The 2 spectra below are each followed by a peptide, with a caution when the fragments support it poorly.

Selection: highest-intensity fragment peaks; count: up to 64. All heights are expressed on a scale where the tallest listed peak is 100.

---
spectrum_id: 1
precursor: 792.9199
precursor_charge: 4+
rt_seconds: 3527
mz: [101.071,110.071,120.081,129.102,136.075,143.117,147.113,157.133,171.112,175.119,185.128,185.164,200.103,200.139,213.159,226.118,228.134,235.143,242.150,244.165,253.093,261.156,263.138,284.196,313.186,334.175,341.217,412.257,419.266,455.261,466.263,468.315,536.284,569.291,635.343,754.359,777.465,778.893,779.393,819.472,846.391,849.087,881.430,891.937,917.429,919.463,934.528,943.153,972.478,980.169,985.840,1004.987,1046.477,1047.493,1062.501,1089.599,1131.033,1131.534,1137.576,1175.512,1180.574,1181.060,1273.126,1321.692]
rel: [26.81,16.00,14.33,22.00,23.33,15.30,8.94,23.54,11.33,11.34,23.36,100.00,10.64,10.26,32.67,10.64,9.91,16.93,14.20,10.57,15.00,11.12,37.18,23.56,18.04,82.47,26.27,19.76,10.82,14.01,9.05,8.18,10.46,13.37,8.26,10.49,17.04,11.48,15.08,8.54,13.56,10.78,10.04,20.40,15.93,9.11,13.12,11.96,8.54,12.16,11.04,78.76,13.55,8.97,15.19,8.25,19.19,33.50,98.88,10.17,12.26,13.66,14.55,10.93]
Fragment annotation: none made
Leading candidate: not identified

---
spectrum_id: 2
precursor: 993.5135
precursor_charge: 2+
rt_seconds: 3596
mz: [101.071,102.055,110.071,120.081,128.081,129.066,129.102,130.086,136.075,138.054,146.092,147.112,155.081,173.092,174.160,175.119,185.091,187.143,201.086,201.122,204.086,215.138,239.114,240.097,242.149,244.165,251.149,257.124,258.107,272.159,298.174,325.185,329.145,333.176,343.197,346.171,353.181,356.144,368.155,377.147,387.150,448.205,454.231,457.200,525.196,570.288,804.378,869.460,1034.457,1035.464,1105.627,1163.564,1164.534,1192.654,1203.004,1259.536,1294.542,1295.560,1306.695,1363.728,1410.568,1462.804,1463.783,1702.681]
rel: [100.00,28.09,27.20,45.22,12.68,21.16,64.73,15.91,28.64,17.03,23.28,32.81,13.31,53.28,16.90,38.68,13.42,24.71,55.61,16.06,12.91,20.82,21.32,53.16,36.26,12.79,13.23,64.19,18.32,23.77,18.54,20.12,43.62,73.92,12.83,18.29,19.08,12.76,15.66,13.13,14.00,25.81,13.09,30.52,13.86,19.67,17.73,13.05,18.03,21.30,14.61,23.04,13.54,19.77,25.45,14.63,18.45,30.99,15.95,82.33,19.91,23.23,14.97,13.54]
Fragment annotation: 175.119: y1, 1105.627: y9, 1192.654: y10, 1306.695: y11, 1363.728: y12, 1462.804: y13, 1034.457: b11-NH3, 101.071: imm Q, 102.055: imm E, 120.081: imm F, 1035.464: b11-NH3+i
Leading candidate: MAATFVGNSTAIQELFKR via the M+2 peak 65% or something unlisted 35%

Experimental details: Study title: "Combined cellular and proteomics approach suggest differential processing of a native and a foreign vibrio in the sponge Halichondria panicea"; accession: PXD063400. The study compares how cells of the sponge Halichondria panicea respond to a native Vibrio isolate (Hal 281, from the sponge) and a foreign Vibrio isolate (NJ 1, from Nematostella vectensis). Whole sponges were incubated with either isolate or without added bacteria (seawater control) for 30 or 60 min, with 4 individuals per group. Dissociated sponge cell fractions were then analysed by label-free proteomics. Recorded for this sample: organism: Halichondria panicea; material: dissociated sponge cells. The proteins were cleaved with trypsin. MS instrument: Q Exactive Plus | fragmentation: HCD.